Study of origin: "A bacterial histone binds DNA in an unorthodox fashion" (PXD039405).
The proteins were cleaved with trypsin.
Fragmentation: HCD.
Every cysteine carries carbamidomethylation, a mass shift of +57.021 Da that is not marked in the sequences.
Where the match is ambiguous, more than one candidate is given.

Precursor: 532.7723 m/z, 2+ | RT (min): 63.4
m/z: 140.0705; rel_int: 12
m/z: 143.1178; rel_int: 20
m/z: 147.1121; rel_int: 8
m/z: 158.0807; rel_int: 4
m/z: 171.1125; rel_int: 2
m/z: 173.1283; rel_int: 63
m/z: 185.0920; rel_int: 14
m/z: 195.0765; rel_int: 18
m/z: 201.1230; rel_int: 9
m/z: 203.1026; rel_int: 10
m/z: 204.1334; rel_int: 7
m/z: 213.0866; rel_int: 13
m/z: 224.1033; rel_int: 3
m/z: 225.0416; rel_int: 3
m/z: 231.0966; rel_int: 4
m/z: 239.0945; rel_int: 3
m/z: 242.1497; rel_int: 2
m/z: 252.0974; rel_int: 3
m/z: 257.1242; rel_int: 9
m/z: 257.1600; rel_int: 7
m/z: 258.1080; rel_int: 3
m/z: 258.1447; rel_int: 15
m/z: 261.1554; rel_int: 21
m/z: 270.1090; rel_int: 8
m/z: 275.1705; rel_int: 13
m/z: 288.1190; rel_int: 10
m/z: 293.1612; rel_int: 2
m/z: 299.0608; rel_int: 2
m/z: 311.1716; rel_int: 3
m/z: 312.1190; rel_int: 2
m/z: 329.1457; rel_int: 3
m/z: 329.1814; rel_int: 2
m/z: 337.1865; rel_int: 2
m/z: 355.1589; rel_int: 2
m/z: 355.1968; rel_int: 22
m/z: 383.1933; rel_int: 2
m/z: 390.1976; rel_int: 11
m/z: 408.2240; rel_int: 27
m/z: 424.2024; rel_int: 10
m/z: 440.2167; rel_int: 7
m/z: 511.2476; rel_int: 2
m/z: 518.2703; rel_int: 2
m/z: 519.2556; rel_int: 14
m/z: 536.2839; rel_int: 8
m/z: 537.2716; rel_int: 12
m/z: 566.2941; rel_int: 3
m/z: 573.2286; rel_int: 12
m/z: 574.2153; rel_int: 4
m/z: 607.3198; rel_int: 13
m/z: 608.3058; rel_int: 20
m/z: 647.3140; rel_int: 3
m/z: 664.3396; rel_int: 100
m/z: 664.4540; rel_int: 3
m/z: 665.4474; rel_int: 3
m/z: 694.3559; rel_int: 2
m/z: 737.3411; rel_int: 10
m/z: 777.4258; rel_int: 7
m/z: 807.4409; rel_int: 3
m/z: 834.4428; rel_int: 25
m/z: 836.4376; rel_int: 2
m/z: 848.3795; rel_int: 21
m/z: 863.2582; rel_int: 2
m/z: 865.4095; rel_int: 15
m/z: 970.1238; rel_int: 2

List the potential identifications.
ETGIGAQFGGK (high, 99%)

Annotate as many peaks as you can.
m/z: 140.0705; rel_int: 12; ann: ?
m/z: 143.1178; rel_int: 20; ann: GI-CO internal
m/z: 147.1121; rel_int: 8; ann: y1
m/z: 158.0807; rel_int: 4; ann: ?
m/z: 171.1125; rel_int: 2; ann: GI internal
m/z: 173.1283; rel_int: 63; ann: ?
m/z: 185.0920; rel_int: 14; ann: ?
m/z: 195.0765; rel_int: 18; ann: ?
m/z: 201.1230; rel_int: 9; ann: ?
m/z: 203.1026; rel_int: 10; ann: a2
m/z: 204.1334; rel_int: 7; ann: y2
m/z: 213.0866; rel_int: 13; ann: b2-H2O
m/z: 224.1033; rel_int: 3; ann: ?
m/z: 225.0416; rel_int: 3; ann: ?
m/z: 231.0966; rel_int: 4; ann: b2
m/z: 239.0945; rel_int: 3; ann: ?
m/z: 242.1497; rel_int: 2; ann: IGA internal
m/z: 252.0974; rel_int: 3; ann: ?
m/z: 257.1242; rel_int: 9; ann: GAQ internal
m/z: 257.1600; rel_int: 7; ann: ?
m/z: 258.1080; rel_int: 3; ann: ?
m/z: 258.1447; rel_int: 15; ann: ?
m/z: 261.1554; rel_int: 21; ann: y3
m/z: 270.1090; rel_int: 8; ann: b3-H2O
m/z: 275.1705; rel_int: 13; ann: ?
m/z: 288.1190; rel_int: 10; ann: b3
m/z: 293.1612; rel_int: 2; ann: ?
m/z: 299.0608; rel_int: 2; ann: ?
m/z: 311.1716; rel_int: 3; ann: ?
m/z: 312.1190; rel_int: 2; ann: ?
m/z: 329.1457; rel_int: 3; ann: ?
m/z: 329.1814; rel_int: 2; ann: TGIG internal
m/z: 337.1865; rel_int: 2; ann: ?
m/z: 355.1589; rel_int: 2; ann: ?
m/z: 355.1968; rel_int: 22; ann: ?
m/z: 383.1933; rel_int: 2; ann: b4-H2O
m/z: 390.1976; rel_int: 11; ann: ?
m/z: 408.2240; rel_int: 27; ann: y4
m/z: 424.2024; rel_int: 10; ann: ?
m/z: 440.2167; rel_int: 7; ann: b5-H2O
m/z: 511.2476; rel_int: 2; ann: b6-H2O
m/z: 518.2703; rel_int: 2; ann: ?
m/z: 519.2556; rel_int: 14; ann: y5-NH3
m/z: 536.2839; rel_int: 8; ann: y5
m/z: 537.2716; rel_int: 12; ann: ?
m/z: 566.2941; rel_int: 3; ann: ?
m/z: 573.2286; rel_int: 12; ann: ?
m/z: 574.2153; rel_int: 4; ann: ?
m/z: 607.3198; rel_int: 13; ann: y6
m/z: 608.3058; rel_int: 20; ann: ?
m/z: 647.3140; rel_int: 3; ann: y7-NH3
m/z: 664.3396; rel_int: 100; ann: y7
m/z: 664.4540; rel_int: 3; ann: ?
m/z: 665.4474; rel_int: 3; ann: ?
m/z: 694.3559; rel_int: 2; ann: ?
m/z: 737.3411; rel_int: 10; ann: ?
m/z: 777.4258; rel_int: 7; ann: y8
m/z: 807.4409; rel_int: 3; ann: ?
m/z: 834.4428; rel_int: 25; ann: y9
m/z: 836.4376; rel_int: 2; ann: ?
m/z: 848.3795; rel_int: 21; ann: ?
m/z: 863.2582; rel_int: 2; ann: ?
m/z: 865.4095; rel_int: 15; ann: ?
m/z: 970.1238; rel_int: 2; ann: ?

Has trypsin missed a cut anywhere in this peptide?
No, none.